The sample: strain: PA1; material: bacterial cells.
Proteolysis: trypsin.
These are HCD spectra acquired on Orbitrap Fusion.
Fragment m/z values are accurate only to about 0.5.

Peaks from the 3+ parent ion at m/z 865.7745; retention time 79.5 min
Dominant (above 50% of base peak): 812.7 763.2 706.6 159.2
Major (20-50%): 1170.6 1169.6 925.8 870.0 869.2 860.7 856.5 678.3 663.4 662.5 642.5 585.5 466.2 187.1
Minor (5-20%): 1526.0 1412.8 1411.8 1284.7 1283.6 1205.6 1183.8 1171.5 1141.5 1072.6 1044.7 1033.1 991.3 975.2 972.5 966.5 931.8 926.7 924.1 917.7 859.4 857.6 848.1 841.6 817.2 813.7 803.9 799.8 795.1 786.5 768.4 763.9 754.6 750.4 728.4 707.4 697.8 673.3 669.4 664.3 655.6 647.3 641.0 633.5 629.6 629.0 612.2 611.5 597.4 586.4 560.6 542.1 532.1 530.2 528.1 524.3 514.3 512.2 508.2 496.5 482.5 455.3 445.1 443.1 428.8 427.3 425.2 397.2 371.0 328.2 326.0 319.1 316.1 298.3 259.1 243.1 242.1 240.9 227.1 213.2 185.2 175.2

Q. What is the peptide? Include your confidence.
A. SVEESDVILVIGANPTDGHPVFGSR
Confidence in the match: 99%
Other possibilities: none in contention

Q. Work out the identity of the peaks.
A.
y1+: 175.2
y3+: 319.1
y4+: 466.2
y6+: 662.5
y8+: 856.5
y10+: 1072.6
y11+: 1169.6
y11++: 585.5
y12+: 1283.6
y12++: 642.5
y13++: 678.3
y14+: 1411.8
y14++: 706.6
y15++: 763.2
y16++: 812.7
y16+++: 542.1
y17++: 869.2
y18++: 925.8
y19++: 975.2
b2+: 187.1
b3+: 316.1
b4+: 445.1
b5+: 532.1
b6+: 647.3
b8+: 859.4
b9+: 972.5
y12-H2O++: 633.5
b4-H2O+: 427.3
b5-H2O+: 514.3
b7-H2O+: 728.4
a2+: 159.2
y14-NH3++ or y14-H2O++: 697.8
y8+ iso1: 857.6
y14+ iso1: 1412.8

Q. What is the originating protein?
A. Formate dehydrogenase subunit alpha (BK022_05315, A0A1S1P3A3), residues 400 to 424 (not unique: other genes encoding it, 1).